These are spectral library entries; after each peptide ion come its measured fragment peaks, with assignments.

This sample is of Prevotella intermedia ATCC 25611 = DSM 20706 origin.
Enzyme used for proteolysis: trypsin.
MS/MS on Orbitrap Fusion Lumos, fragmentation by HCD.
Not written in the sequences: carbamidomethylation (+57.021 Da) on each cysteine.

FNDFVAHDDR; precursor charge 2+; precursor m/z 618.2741
MZ: 86.096 | y: 16
MZ: 110.067 | y: 5
MZ: 110.071 | y: 100 | ion: Imm-H
MZ: 120.081 | y: 23 | ion: Imm-F
MZ: 129.102 | y: 30
MZ: 130.086 | y: 14
MZ: 136.075 | y: 15
MZ: 138.066 | y: 8
MZ: 143.118 | y: 9
MZ: 147.113 | y: 28
MZ: 171.113 | y: 10
MZ: 173.128 | y: 5
MZ: 175.119 | y: 14 | ion: y1
MZ: 178.245 | y: 11
MZ: 195.076 | y: 9
MZ: 199.108 | y: 4
MZ: 212.103 | y: 8
MZ: 223.108 | y: 32
MZ: 226.118 | y: 6
MZ: 231.097 | y: 4
MZ: 248.161 | y: 10
MZ: 251.103 | y: 10
MZ: 253.093 | y: 4
MZ: 254.150 | y: 7
MZ: 262.118 | y: 8 | ion: b2
MZ: 265.117 | y: 4
MZ: 268.130 | y: 5
MZ: 273.135 | y: 52
MZ: 282.145 | y: 5
MZ: 290.146 | y: 12 | ion: y2
MZ: 296.124 | y: 12
MZ: 301.130 | y: 54
MZ: 303.178 | y: 7
MZ: 305.182 | y: 46
MZ: 307.141 | y: 6 | ion: y5^2+
MZ: 310.140 | y: 5
MZ: 347.204 | y: 5
MZ: 355.196 | y: 4
MZ: 365.182 | y: 5
MZ: 373.207 | y: 6
MZ: 375.206 | y: 5
MZ: 377.146 | y: 15 | ion: b3
MZ: 381.215 | y: 7
MZ: 393.177 | y: 8
MZ: 412.162 | y: 16
MZ: 420.209 | y: 16
MZ: 430.174 | y: 5
MZ: 440.262 | y: 11
MZ: 454.179 | y: 5
MZ: 464.215 | y: 6
MZ: 467.244 | y: 8
MZ: 479.192 | y: 7
MZ: 492.247 | y: 8
MZ: 494.235 | y: 5
MZ: 495.755 | y: 10
MZ: 496.218 | y: 6
MZ: 496.725 | y: 7
MZ: 504.760 | y: 6
MZ: 517.233 | y: 5
MZ: 517.733 | y: 6
MZ: 530.307 | y: 7
MZ: 533.295 | y: 15
MZ: 542.232 | y: 5 | ion: y4
MZ: 555.225 | y: 5
MZ: 556.347 | y: 11
MZ: 560.242 | y: 5
MZ: 564.261 | y: 4
MZ: 592.278 | y: 7
MZ: 607.321 | y: 5
MZ: 608.805 | y: 10
MZ: 609.306 | y: 12
MZ: 609.799 | y: 5
MZ: 613.271 | y: 24 | ion: y5
MZ: 629.375 | y: 19
MZ: 656.276 | y: 17
MZ: 663.317 | y: 4
MZ: 683.313 | y: 6
MZ: 696.280 | y: 4
MZ: 701.324 | y: 14
MZ: 712.339 | y: 13 | ion: y6
MZ: 727.312 | y: 23
MZ: 742.458 | y: 13
MZ: 764.361 | y: 12
MZ: 799.428 | y: 5
MZ: 804.446 | y: 17
MZ: 814.406 | y: 5
MZ: 828.360 | y: 16
MZ: 859.403 | y: 7 | ion: y7
MZ: 914.453 | y: 9
MZ: 915.479 | y: 11
MZ: 916.466 | y: 7
MZ: 929.441 | y: 6
MZ: 933.490 | y: 38
MZ: 974.439 | y: 9 | ion: y8
MZ: 985.496 | y: 11
MZ: 1073.490 | y: 14
MZ: 1079.535 | y: 7
MZ: 1096.552 | y: 32
MZ: 1134.536 | y: 5
MZ: 1137.491 | y: 29
Certainty: high, 99%

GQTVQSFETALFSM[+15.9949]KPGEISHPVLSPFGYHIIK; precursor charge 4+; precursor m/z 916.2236
MZ: 110.071 | y: 41 | ion: Imm-H
MZ: 120.081 | y: 27 | ion: Imm-F
MZ: 129.066 | y: 16
MZ: 129.102 | y: 44 | ion: y1-H2O
MZ: 136.075 | y: 15 | ion: Imm-Y
MZ: 147.113 | y: 16 | ion: y1
MZ: 152.034 | y: 9
MZ: 169.061 | y: 36 | ion: b2-NH3
MZ: 173.128 | y: 41 | ion: internal-TV-CO
MZ: 178.238 | y: 12
MZ: 178.247 | y: 31
MZ: 186.087 | y: 100 | ion: b2
MZ: 197.129 | y: 13 | ion: internal-PV
MZ: 201.124 | y: 18 | ion: internal-TV
MZ: 213.087 | y: 14
MZ: 216.098 | y: 12 | ion: internal-QS
MZ: 228.134 | y: 18 | ion: internal-VQ
MZ: 235.107 | y: 14 | ion: internal-SF
MZ: 260.195 | y: 14 | ion: y2
MZ: 269.124 | y: 70 | ion: b3-H2O
MZ: 270.109 | y: 11 | ion: b3-NH3
MZ: 277.118 | y: 13 | ion: internal-FE
MZ: 287.135 | y: 59 | ion: b3
MZ: 311.173 | y: 9
MZ: 323.171 | y: 14
MZ: 340.198 | y: 23
MZ: 363.168 | y: 9 | ion: internal-QSF
MZ: 368.193 | y: 48 | ion: b4-H2O
MZ: 373.281 | y: 16 | ion: y3
MZ: 386.204 | y: 11 | ion: b4
MZ: 459.224 | y: 11
MZ: 510.340 | y: 10 | ion: y4
MZ: 518.227 | y: 14
MZ: 621.301 | y: 9 | ion: internal-PGEISH
MZ: 629.259 | y: 13
MZ: 647.272 | y: 9
MZ: 685.896 | y: 13 | ion: y12^2+
MZ: 777.378 | y: 11
MZ: 810.405 | y: 10
MZ: 834.107 | y: 12 | ion: y22^3+
MZ: 854.984 | y: 9
MZ: 895.820 | y: 9
MZ: 907.443 | y: 10
MZ: 926.127 | y: 9
MZ: 929.493 | y: 11
MZ: 931.942 | y: 11
MZ: 971.489 | y: 10
MZ: 972.508 | y: 9
MZ: 974.547 | y: 35 | ion: y8
MZ: 996.041 | y: 45 | ion: y18^2+
MZ: 998.513 | y: 14
MZ: 1000.524 | y: 15
MZ: 1001.828 | y: 10
MZ: 1015.519 | y: 10
MZ: 1016.521 | y: 10
MZ: 1017.522 | y: 11
MZ: 1021.872 | y: 9
MZ: 1029.213 | y: 12
MZ: 1036.508 | y: 12
MZ: 1044.533 | y: 11
MZ: 1050.547 | y: 21
MZ: 1060.092 | y: 12 | ion: y19^2+
MZ: 1061.576 | y: 37 | ion: y9
MZ: 1066.226 | y: 14
MZ: 1075.560 | y: 12
MZ: 1076.570 | y: 24
MZ: 1086.904 | y: 9
MZ: 1087.224 | y: 27
MZ: 1093.232 | y: 31
MZ: 1093.906 | y: 17
MZ: 1121.567 | y: 12
MZ: 1130.527 | y: 10
MZ: 1145.125 | y: 12 | ion: y21-CH4SO^2+
MZ: 1145.621 | y: 20 | ion: y21-CH4SO^2+ 13C
MZ: 1159.589 | y: 15
MZ: 1159.938 | y: 10
MZ: 1174.662 | y: 36 | ion: y10
MZ: 1177.125 | y: 14 | ion: y21^2+
MZ: 1177.621 | y: 25 | ion: y21^2+ 13C
MZ: 1188.600 | y: 9
MZ: 1195.576 | y: 9
MZ: 1218.657 | y: 29 | ion: y22-CH4SO^2+
MZ: 1224.678 | y: 10
MZ: 1250.658 | y: 27 | ion: y22^2+
MZ: 1259.139 | y: 10
MZ: 1273.735 | y: 12 | ion: y11
MZ: 1275.698 | y: 16
MZ: 1307.202 | y: 13 | ion: y23^2+
MZ: 1307.695 | y: 28 | ion: y23^2+ 13C
MZ: 1310.720 | y: 10
MZ: 1343.213 | y: 18
MZ: 1353.174 | y: 9
MZ: 1361.741 | y: 10
MZ: 1370.783 | y: 95 | ion: y12
MZ: 1393.744 | y: 9
MZ: 1394.728 | y: 9
MZ: 1426.266 | y: 17
MZ: 1457.758 | y: 17 | ion: y26^2+
MZ: 1487.779 | y: 14
MZ: 1991.055 | y: 10
Certainty: high, 99%

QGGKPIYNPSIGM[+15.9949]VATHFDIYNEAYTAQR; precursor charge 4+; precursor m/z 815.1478
MZ: 110.071 | y: 11 | ion: Imm-H
MZ: 120.081 | y: 8 | ion: Imm-F
MZ: 129.102 | y: 27
MZ: 136.076 | y: 84 | ion: Imm-Y
MZ: 167.082 | y: 12
MZ: 175.119 | y: 25 | ion: y1
MZ: 178.238 | y: 10
MZ: 178.247 | y: 12
MZ: 183.149 | y: 15
MZ: 185.165 | y: 33
MZ: 186.123 | y: 7 | ion: internal-GK
MZ: 197.129 | y: 8
MZ: 210.975 | y: 7
MZ: 213.160 | y: 12
MZ: 244.093 | y: 8 | ion: internal-NE
MZ: 278.112 | y: 12 | ion: internal-YN
MZ: 303.178 | y: 7 | ion: y2
MZ: 304.132 | y: 11 | ion: internal-GM[+15.9949]V
MZ: 349.702 | y: 11
MZ: 354.178 | y: 12 | ion: b4-NH3
MZ: 374.214 | y: 30 | ion: y3
MZ: 390.133 | y: 7
MZ: 398.213 | y: 10
MZ: 412.207 | y: 11
MZ: 469.745 | y: 9 | ion: b9-NH3^2+
MZ: 475.263 | y: 61 | ion: y4
MZ: 478.253 | y: 9 | ion: b9^2+
MZ: 488.252 | y: 15 | ion: internal-PIYN
MZ: 503.759 | y: 10
MZ: 504.253 | y: 20
MZ: 512.765 | y: 22 | ion: b10-H2O^2+
MZ: 513.259 | y: 14 | ion: b10-NH3^2+
MZ: 564.315 | y: 24 | ion: b6-NH3
MZ: 579.240 | y: 11
MZ: 581.342 | y: 7 | ion: b6
MZ: 586.775 | y: 11
MZ: 587.275 | y: 15
MZ: 597.257 | y: 8
MZ: 598.308 | y: 7 | ion: b12-NH3^2+
MZ: 638.326 | y: 100 | ion: y5
MZ: 643.315 | y: 10
MZ: 646.394 | y: 9
MZ: 656.452 | y: 8
MZ: 671.995 | y: 9
MZ: 709.364 | y: 73 | ion: y6
MZ: 727.377 | y: 15 | ion: b7-NH3
MZ: 744.405 | y: 18 | ion: b7
MZ: 784.399 | y: 7
MZ: 800.713 | y: 10 | ion: y21^3+
MZ: 820.398 | y: 7 | ion: y7-H2O
MZ: 824.396 | y: 19
MZ: 824.647 | y: 8
MZ: 838.406 | y: 42 | ion: y7
MZ: 840.445 | y: 13
MZ: 841.422 | y: 30 | ion: b8-NH3
MZ: 845.069 | y: 10
MZ: 851.711 | y: 7
MZ: 858.447 | y: 33 | ion: b8
MZ: 865.401 | y: 10
MZ: 875.374 | y: 15
MZ: 900.417 | y: 11 | ion: y15^2+
MZ: 916.407 | y: 8
MZ: 924.443 | y: 7
MZ: 934.428 | y: 9
MZ: 941.946 | y: 7
MZ: 949.961 | y: 12 | ion: y16^2+
MZ: 952.448 | y: 60 | ion: y8
MZ: 963.426 | y: 7
MZ: 988.450 | y: 9
MZ: 1006.488 | y: 16 | ion: b19-H2O^2+
MZ: 1006.982 | y: 35 | ion: b19-NH3^2+
MZ: 1015.493 | y: 22 | ion: b19^2+
MZ: 1019.987 | y: 29 | ion: y18-CH4SO^2+
MZ: 1020.484 | y: 43 | ion: y18-CH4SO^2+ 13C
MZ: 1023.983 | y: 10
MZ: 1025.506 | y: 10 | ion: b10-NH3
MZ: 1026.530 | y: 10
MZ: 1042.985 | y: 9 | ion: y18-H2O^2+
MZ: 1043.979 | y: 13
MZ: 1051.984 | y: 41 | ion: y18^2+
MZ: 1063.031 | y: 11 | ion: b20-H2O^2+
MZ: 1063.524 | y: 24 | ion: b20-NH3^2+
MZ: 1072.040 | y: 15 | ion: b20^2+
MZ: 1076.528 | y: 14 | ion: y19-CH4SO^2+
MZ: 1098.477 | y: 9 | ion: y9-NH3
MZ: 1108.525 | y: 18 | ion: y19^2+
MZ: 1115.513 | y: 47 | ion: y9
MZ: 1117.525 | y: 24
MZ: 1152.540 | y: 14
MZ: 1154.065 | y: 9
MZ: 1168.570 | y: 11 | ion: y21-CH4SO^2+
MZ: 1169.570 | y: 15
MZ: 1172.541 | y: 13
MZ: 1200.567 | y: 23 | ion: y21^2+
MZ: 1228.588 | y: 14 | ion: y10
MZ: 1343.625 | y: 29 | ion: y11
MZ: 1346.616 | y: 8
MZ: 1490.688 | y: 24 | ion: y12
MZ: 1627.749 | y: 17 | ion: y13
MZ: 1637.777 | y: 11
Certainty: high, 99%

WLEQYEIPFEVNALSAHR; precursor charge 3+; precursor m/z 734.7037
MZ: 110.071 | y: 5 | ion: Imm-H
MZ: 120.080 | y: 9 | ion: Imm-F
MZ: 129.102 | y: 6
MZ: 130.065 | y: 9
MZ: 136.075 | y: 10 | ion: Imm-Y
MZ: 147.113 | y: 3
MZ: 159.091 | y: 19 | ion: Imm-W
MZ: 170.060 | y: 6
MZ: 175.119 | y: 15 | ion: y1
MZ: 178.238 | y: 6
MZ: 178.248 | y: 11
MZ: 183.113 | y: 4 | ion: internal-LS-H2O
MZ: 186.087 | y: 4 | ion: internal-NA
MZ: 199.144 | y: 9
MZ: 200.143 | y: 5
MZ: 201.123 | y: 5 | ion: internal-LS
MZ: 213.087 | y: 3
MZ: 215.139 | y: 6 | ion: internal-LE-CO
MZ: 217.133 | y: 19 | ion: internal-PF-CO
MZ: 230.112 | y: 3 | ion: internal-EQ-CO
MZ: 236.596 | y: 4
MZ: 240.098 | y: 9 | ion: internal-EQ-H2O
MZ: 243.134 | y: 7 | ion: internal-LE
MZ: 245.128 | y: 16 | ion: internal-PF
MZ: 255.149 | y: 21
MZ: 258.107 | y: 10 | ion: internal-EQ
MZ: 265.118 | y: 4 | ion: internal-YE-CO
MZ: 272.176 | y: 56 | ion: a2
MZ: 283.144 | y: 7
MZ: 292.129 | y: 5 | ion: internal-QY
MZ: 293.113 | y: 20 | ion: internal-YE
MZ: 298.176 | y: 6
MZ: 300.170 | y: 20 | ion: b2
MZ: 312.178 | y: 8 | ion: y2
MZ: 327.687 | y: 3 | ion: y6^2+
MZ: 328.116 | y: 3
MZ: 351.225 | y: 3
MZ: 371.192 | y: 10 | ion: internal-LEQ
MZ: 374.171 | y: 32 | ion: internal-PFE
MZ: 376.188 | y: 4 | ion: internal-FEV
MZ: 377.189 | y: 5
MZ: 383.215 | y: 8 | ion: y3
MZ: 384.710 | y: 5 | ion: y7^2+
MZ: 403.161 | y: 14 | ion: internal-EQY-H2O
MZ: 406.195 | y: 5 | ion: internal-YEI
MZ: 412.185 | y: 4
MZ: 421.173 | y: 11 | ion: internal-EQY
MZ: 429.212 | y: 12 | ion: b3
MZ: 470.247 | y: 33 | ion: y4
MZ: 473.241 | y: 6 | ion: internal-PFEV
MZ: 479.949 | y: 3
MZ: 532.204 | y: 8
MZ: 534.257 | y: 6 | ion: internal-LEQY
MZ: 540.245 | y: 5 | ion: b4-NH3
MZ: 550.213 | y: 10 | ion: internal-EQYE
MZ: 557.274 | y: 6 | ion: b4
MZ: 572.300 | y: 8 | ion: y10^2+
MZ: 583.331 | y: 27 | ion: y5
MZ: 587.283 | y: 5 | ion: internal-PFEVN
MZ: 612.314 | y: 7 | ion: y11-NH3^2+
MZ: 620.825 | y: 36 | ion: y11^2+
MZ: 621.326 | y: 43 | ion: y11^2+ 13C
MZ: 654.368 | y: 21 | ion: y6
MZ: 658.321 | y: 4 | ion: internal-PFEVNA
MZ: 663.297 | y: 7
MZ: 675.304 | y: 4
MZ: 677.366 | y: 10 | ion: y12^2+
MZ: 703.310 | y: 4 | ion: b5-NH3
MZ: 720.332 | y: 6 | ion: b5
MZ: 736.385 | y: 6
MZ: 752.383 | y: 5
MZ: 768.411 | y: 59 | ion: y7
MZ: 768.482 | y: 6
MZ: 779.382 | y: 6
MZ: 821.388 | y: 5 | ion: a6
MZ: 832.353 | y: 10 | ion: b6-NH3
MZ: 849.377 | y: 13 | ion: b6
MZ: 867.479 | y: 26 | ion: y8
MZ: 878.434 | y: 4
MZ: 884.546 | y: 4
MZ: 918.435 | y: 4
MZ: 944.455 | y: 3 | ion: b7-H2O
MZ: 945.437 | y: 7 | ion: b7-NH3
MZ: 962.463 | y: 16 | ion: b7
MZ: 978.502 | y: 6 | ion: y9-H2O
MZ: 979.498 | y: 12 | ion: y9-NH3
MZ: 980.493 | y: 12 | ion: y9-NH3 13C
MZ: 996.519 | y: 26 | ion: y9
MZ: 1038.517 | y: 4
MZ: 1090.661 | y: 4
MZ: 1143.591 | y: 15 | ion: y10
MZ: 1208.595 | y: 5
MZ: 1223.624 | y: 7 | ion: y11-NH3
MZ: 1224.610 | y: 9
MZ: 1240.642 | y: 100 | ion: y11
MZ: 1335.643 | y: 4
MZ: 1353.726 | y: 7 | ion: y12
MZ: 1483.792 | y: 4
MZ: 1700.100 | y: 4
MZ: 1756.862 | y: 4 | ion: y15-NH3
Certainty: high, 99%

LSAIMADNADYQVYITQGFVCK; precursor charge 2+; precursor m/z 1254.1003
MZ: 107.525 | y: 5
MZ: 107.701 | y: 5
MZ: 115.727 | y: 6
MZ: 129.102 | y: 13 | ion: y1-H2O
MZ: 134.481 | y: 7
MZ: 136.127 | y: 7
MZ: 147.113 | y: 20 | ion: y1
MZ: 157.134 | y: 13
MZ: 164.274 | y: 8
MZ: 178.246 | y: 52
MZ: 183.113 | y: 21 | ion: b2-H2O
MZ: 186.088 | y: 13
MZ: 201.124 | y: 14 | ion: b2
MZ: 210.517 | y: 9
MZ: 219.450 | y: 10
MZ: 229.119 | y: 16
MZ: 234.144 | y: 15
MZ: 242.150 | y: 12
MZ: 254.151 | y: 51 | ion: b3-H2O
MZ: 257.125 | y: 39
MZ: 266.625 | y: 9
MZ: 269.124 | y: 12
MZ: 272.162 | y: 61 | ion: b3
MZ: 292.131 | y: 12
MZ: 299.648 | y: 10
MZ: 301.132 | y: 16
MZ: 302.099 | y: 24
MZ: 307.145 | y: 55 | ion: y2
MZ: 316.169 | y: 12 | ion: internal-AIM
MZ: 327.549 | y: 11
MZ: 328.188 | y: 16
MZ: 343.236 | y: 26
MZ: 355.163 | y: 19
MZ: 357.251 | y: 20 | ion: a4
MZ: 373.172 | y: 15
MZ: 383.157 | y: 15
MZ: 385.247 | y: 17 | ion: b4
MZ: 401.168 | y: 41
MZ: 403.201 | y: 12 | ion: internal-SAIM
MZ: 406.213 | y: 31 | ion: y3
MZ: 416.301 | y: 14
MZ: 427.255 | y: 11
MZ: 444.614 | y: 12
MZ: 482.226 | y: 25
MZ: 500.237 | y: 23
MZ: 512.202 | y: 18
MZ: 516.288 | y: 13 | ion: b5
MZ: 530.211 | y: 17
MZ: 553.281 | y: 17 | ion: y4
MZ: 601.286 | y: 13
MZ: 603.310 | y: 10
MZ: 610.304 | y: 55 | ion: y5
MZ: 611.265 | y: 23
MZ: 629.279 | y: 38
MZ: 675.219 | y: 11
MZ: 689.244 | y: 13
MZ: 690.351 | y: 15
MZ: 709.758 | y: 10
MZ: 710.338 | y: 12
MZ: 713.385 | y: 23
MZ: 720.314 | y: 12
MZ: 721.334 | y: 15 | ion: y6-NH3
MZ: 728.349 | y: 26
MZ: 738.361 | y: 27 | ion: y6
MZ: 774.353 | y: 13
MZ: 774.433 | y: 11
MZ: 777.384 | y: 22
MZ: 826.467 | y: 14
MZ: 839.411 | y: 100 | ion: y7
MZ: 952.493 | y: 41 | ion: y8
MZ: 958.010 | y: 15
MZ: 982.979 | y: 12
MZ: 1033.531 | y: 19
MZ: 1034.018 | y: 13
MZ: 1070.054 | y: 11
MZ: 1087.640 | y: 22
MZ: 1097.624 | y: 21
MZ: 1115.560 | y: 65 | ion: y9
MZ: 1161.624 | y: 14
MZ: 1186.107 | y: 12
MZ: 1214.629 | y: 39 | ion: y10
MZ: 1342.685 | y: 19 | ion: y11
MZ: 1400.728 | y: 16
MZ: 1505.748 | y: 16 | ion: y12
MZ: 1506.743 | y: 25 | ion: y12 13C
MZ: 1518.722 | y: 13
MZ: 1616.799 | y: 19
MZ: 1618.800 | y: 18
MZ: 1620.770 | y: 17 | ion: y13
MZ: 1650.820 | y: 12
MZ: 1651.808 | y: 20
MZ: 1680.796 | y: 37
MZ: 1681.823 | y: 13
MZ: 1692.804 | y: 19
MZ: 1715.870 | y: 16
MZ: 1716.885 | y: 18
MZ: 1779.876 | y: 20
MZ: 1806.877 | y: 14
MZ: 1992.904 | y: 16
Certainty: high, 99%

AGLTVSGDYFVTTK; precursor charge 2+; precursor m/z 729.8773
MZ: 113.053 | y: 3
MZ: 120.081 | y: 2 | ion: Imm-F
MZ: 129.066 | y: 2 | ion: b2
MZ: 129.102 | y: 3 | ion: y1-H2O
MZ: 130.086 | y: 2 | ion: y1-NH3
MZ: 136.076 | y: 3 | ion: Imm-Y
MZ: 143.118 | y: 2 | ion: internal-GL-CO
MZ: 147.113 | y: 5 | ion: y1
MZ: 155.118 | y: 2
MZ: 171.113 | y: 2 | ion: internal-GL
MZ: 173.128 | y: 19 | ion: internal-TV-CO
MZ: 183.113 | y: 5 | ion: internal-TV-H2O
MZ: 185.092 | y: 1
MZ: 187.108 | y: 2 | ion: internal-VS
MZ: 187.144 | y: 3 | ion: internal-LT-CO
MZ: 197.128 | y: 9 | ion: internal-LT-H2O
MZ: 201.123 | y: 9 | ion: internal-TV
MZ: 212.103 | y: 1
MZ: 214.155 | y: 2 | ion: a3
MZ: 215.139 | y: 9 | ion: internal-LT
MZ: 228.134 | y: 1
MZ: 230.113 | y: 2
MZ: 230.150 | y: 2 | ion: y2-H2O
MZ: 242.150 | y: 15 | ion: b3
MZ: 248.161 | y: 7 | ion: y2
MZ: 251.176 | y: 2
MZ: 254.150 | y: 11 | ion: internal-GLT-H2O
MZ: 260.088 | y: 2 | ion: internal-SGD
MZ: 272.161 | y: 7 | ion: internal-GLT
MZ: 280.166 | y: 1
MZ: 288.156 | y: 2 | ion: internal-TVS
MZ: 296.197 | y: 6
MZ: 297.193 | y: 4
MZ: 298.176 | y: 3
MZ: 299.172 | y: 2
MZ: 311.139 | y: 3 | ion: internal-YF
MZ: 311.172 | y: 10
MZ: 315.203 | y: 4 | ion: a4
MZ: 325.187 | y: 37 | ion: b4-H2O
MZ: 325.224 | y: 2
MZ: 329.182 | y: 4
MZ: 331.198 | y: 2 | ion: y3-H2O
MZ: 336.119 | y: 2 | ion: internal-GDY
MZ: 343.198 | y: 20 | ion: b4
MZ: 349.209 | y: 29 | ion: y3
MZ: 353.219 | y: 4
MZ: 367.198 | y: 1
MZ: 370.246 | y: 1
MZ: 371.229 | y: 2 | ion: internal-GLTV
MZ: 377.182 | y: 2
MZ: 379.234 | y: 6
MZ: 394.209 | y: 2
MZ: 395.156 | y: 2
MZ: 396.261 | y: 12
MZ: 397.245 | y: 3
MZ: 398.204 | y: 2
MZ: 410.207 | y: 2 | ion: internal-YFV
MZ: 412.220 | y: 3
MZ: 414.272 | y: 5 | ion: a5
MZ: 423.151 | y: 3 | ion: internal-SGDY
MZ: 424.256 | y: 13 | ion: b5-H2O
MZ: 426.166 | y: 1 | ion: internal-DYF
MZ: 442.267 | y: 3 | ion: b5
MZ: 448.277 | y: 13 | ion: y4
MZ: 483.188 | y: 3 | ion: internal-GDYF
MZ: 511.288 | y: 3 | ion: b6-H2O
MZ: 522.221 | y: 1
MZ: 529.299 | y: 1 | ion: b6
MZ: 542.225 | y: 3
MZ: 552.210 | y: 3
MZ: 570.220 | y: 9
MZ: 582.257 | y: 3
MZ: 595.346 | y: 9 | ion: y5
MZ: 600.302 | y: 2 | ion: y11-H2O^2+
MZ: 605.259 | y: 1
MZ: 624.269 | y: 2
MZ: 641.294 | y: 3
MZ: 651.278 | y: 3
MZ: 669.289 | y: 10
MZ: 720.872 | y: 2 | ion: prec-H2O^2+
MZ: 721.352 | y: 2
MZ: 752.326 | y: 4
MZ: 758.409 | y: 14 | ion: y6
MZ: 768.357 | y: 2
MZ: 770.337 | y: 4
MZ: 787.399 | y: 3
MZ: 835.362 | y: 1
MZ: 851.395 | y: 2
MZ: 853.373 | y: 2
MZ: 871.385 | y: 2
MZ: 873.436 | y: 5 | ion: y7
MZ: 886.467 | y: 3
MZ: 930.458 | y: 28 | ion: y8
MZ: 981.468 | y: 2
MZ: 999.479 | y: 5 | ion: y9-H2O
MZ: 1017.490 | y: 100 | ion: y9
MZ: 1098.549 | y: 2 | ion: y10-H2O
MZ: 1116.558 | y: 33 | ion: y10
MZ: 1199.592 | y: 2 | ion: y11-H2O
MZ: 1217.606 | y: 20 | ion: y11
Certainty: high, 99%